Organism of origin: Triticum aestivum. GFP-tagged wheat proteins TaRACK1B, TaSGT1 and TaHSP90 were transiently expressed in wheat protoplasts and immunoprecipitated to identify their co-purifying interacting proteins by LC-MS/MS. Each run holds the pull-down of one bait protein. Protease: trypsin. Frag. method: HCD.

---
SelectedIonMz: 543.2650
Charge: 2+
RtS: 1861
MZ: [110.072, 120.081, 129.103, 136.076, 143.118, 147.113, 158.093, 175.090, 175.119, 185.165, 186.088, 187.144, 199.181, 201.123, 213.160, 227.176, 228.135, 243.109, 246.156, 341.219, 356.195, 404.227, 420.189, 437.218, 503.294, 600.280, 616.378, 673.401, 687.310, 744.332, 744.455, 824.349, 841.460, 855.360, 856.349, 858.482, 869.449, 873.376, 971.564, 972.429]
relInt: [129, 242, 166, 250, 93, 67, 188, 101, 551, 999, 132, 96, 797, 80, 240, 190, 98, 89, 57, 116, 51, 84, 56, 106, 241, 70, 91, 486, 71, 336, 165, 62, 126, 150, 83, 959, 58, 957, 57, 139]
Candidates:
1) LVEGSYFDR (prob. 99%)
Modified residues: none; Precursor error: -3.2 ppm; Intensity explained: 48%; Backbone bonds with an ion: 6 of 8; Observed mass: 1084.515 Da
Matched peaks: {"Imm-F": 120.081, "Imm-Y": 136.076, "y1-NH3": 158.093, "y1": 175.119, "a2": 185.165, "b2": 213.160, "y3-NH3": 420.189, "y3": 437.218, "y4": 600.280, "y5": 687.310, "y6": 744.332, "y7-H2O": 855.360, "y7-NH3": 856.349, "y7": 873.376}